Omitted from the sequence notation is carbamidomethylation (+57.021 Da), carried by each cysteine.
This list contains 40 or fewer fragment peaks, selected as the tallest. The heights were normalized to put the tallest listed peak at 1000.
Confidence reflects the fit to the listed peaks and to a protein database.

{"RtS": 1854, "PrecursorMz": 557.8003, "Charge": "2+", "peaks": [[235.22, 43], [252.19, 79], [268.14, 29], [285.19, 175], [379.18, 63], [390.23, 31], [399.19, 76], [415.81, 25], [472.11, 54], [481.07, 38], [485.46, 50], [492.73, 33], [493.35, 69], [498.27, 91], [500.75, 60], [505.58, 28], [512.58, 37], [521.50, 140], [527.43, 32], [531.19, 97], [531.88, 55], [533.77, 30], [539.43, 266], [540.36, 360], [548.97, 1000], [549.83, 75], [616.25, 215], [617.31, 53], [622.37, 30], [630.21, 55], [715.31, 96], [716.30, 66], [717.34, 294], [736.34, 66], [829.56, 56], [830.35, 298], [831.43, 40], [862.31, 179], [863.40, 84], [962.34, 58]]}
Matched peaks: [(379.18, "y3"), (493.35, "y4"), (630.21, "y5"), (717.34, "y6"), (830.35, "y7"), (415.81, "y7^2"), (500.75, "y9^2"), (285.19, "b3"), (622.37, "b6"), (736.34, "b7"), (962.34, "b9"), (268.14, "b3-17"), (548.97, "parent-18^2"), (831.43, "y7 isotope")]
Best candidate: NGLLSHNPEK[+6.0201]
Probability correct: 99%
Competing matches: none found
Mods: a heavy SILAC label on K10
Chemical formula: C41[13C]6H77N15O16
Mass error: -1.2 ppm
Share of listed intensity explained: 49%
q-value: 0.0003
From protein: 55 kDa erythrocyte membrane protein (Mpp1, P70290)
Species: Mus musculus
Order taken from the database: G2-L3, P8-E9

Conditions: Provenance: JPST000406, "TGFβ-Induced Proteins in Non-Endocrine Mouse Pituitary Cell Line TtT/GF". The sample is from Mus musculus. Experimental condition: strain: TtT/GF; material: cultured cells; silac mix: vehicle (light) and TGFβ (heavy); fraction: fraction 13. Cleaved with trypsin. Instrument: LTQ Orbitrap. Low-resolution MS/MS; allow 0.5 m/z on fragment masses.